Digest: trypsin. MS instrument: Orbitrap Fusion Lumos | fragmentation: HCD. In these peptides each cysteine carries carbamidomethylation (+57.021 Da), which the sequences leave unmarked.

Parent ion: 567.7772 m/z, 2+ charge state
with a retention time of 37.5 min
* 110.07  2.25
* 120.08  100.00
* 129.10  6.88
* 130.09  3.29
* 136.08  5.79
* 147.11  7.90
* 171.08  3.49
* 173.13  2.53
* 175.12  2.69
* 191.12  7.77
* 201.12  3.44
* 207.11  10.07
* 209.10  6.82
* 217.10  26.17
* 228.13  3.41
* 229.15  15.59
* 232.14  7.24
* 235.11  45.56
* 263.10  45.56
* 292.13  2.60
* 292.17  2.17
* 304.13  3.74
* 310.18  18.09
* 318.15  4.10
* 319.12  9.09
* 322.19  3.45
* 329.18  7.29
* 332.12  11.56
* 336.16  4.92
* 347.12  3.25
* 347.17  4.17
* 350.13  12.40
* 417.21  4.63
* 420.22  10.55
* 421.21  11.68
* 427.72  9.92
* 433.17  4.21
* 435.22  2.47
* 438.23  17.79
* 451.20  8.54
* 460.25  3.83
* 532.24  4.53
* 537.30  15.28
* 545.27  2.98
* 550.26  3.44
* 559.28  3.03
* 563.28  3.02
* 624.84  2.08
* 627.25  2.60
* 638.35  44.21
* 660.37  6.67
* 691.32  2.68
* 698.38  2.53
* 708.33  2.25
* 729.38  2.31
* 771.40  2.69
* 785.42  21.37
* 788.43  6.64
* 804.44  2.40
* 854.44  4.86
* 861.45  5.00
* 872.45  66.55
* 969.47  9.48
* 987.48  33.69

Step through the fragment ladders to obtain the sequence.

A precursor at m/z 567.7772 with charge 2+ means a neutral mass of 1133.540 Da.

y-ion series, C-terminus onward, starting at 19.018 (water plus a proton):
y1 147.11: +128.09 = K
y2 310.18: +163.07 = Y
y3 438.23: +128.05 = Q
y4 537.30: +99.07 = V
y5 638.35: +101.05 = T
y6 785.42: +147.07 = F
y7 872.45: +87.03 = S
y8 987.48: +115.03 = D
Step from the last y ion to MH+: 147.07 = F

Stepping through the b ions from the N-terminus, beginning from a proton (1.007):
b2 263.10: +262.09 = a gap consistent with D + F, or M + M
b3 350.13: +87.03 = S

This spectrum was matched to FDSFTVQYK, which has a computed mass of 1133.539 Da.

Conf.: high, 99%
Matched peaks:
147.11 → y_1
310.18 → y_2
438.23 → y_3
537.30 → y_4
638.35 → y_5
785.42 → y_6
872.45 → y_7
987.48 → y_8
263.10 → b_2
350.13 → b_3
129.10 → y_1-H2O
130.09 → y_1-NH3
292.17 → y_2-H2O
420.22 → y_3-H2O
421.21 → y_3-NH3
854.44 → y_7-H2O
427.72 → y_7-H2O(2+)
969.47 → y_8-H2O
332.12 → b_3-H2O
235.11 → a_2
173.13 → int TV-CO
201.12 → int TV
228.13 → int VQ
292.13 → int QY
318.15 → int SFT-H2O
329.18 → int TVQ
336.16 → int SFT
435.22 → int SFTV
120.08 → immonium F
136.08 → immonium Y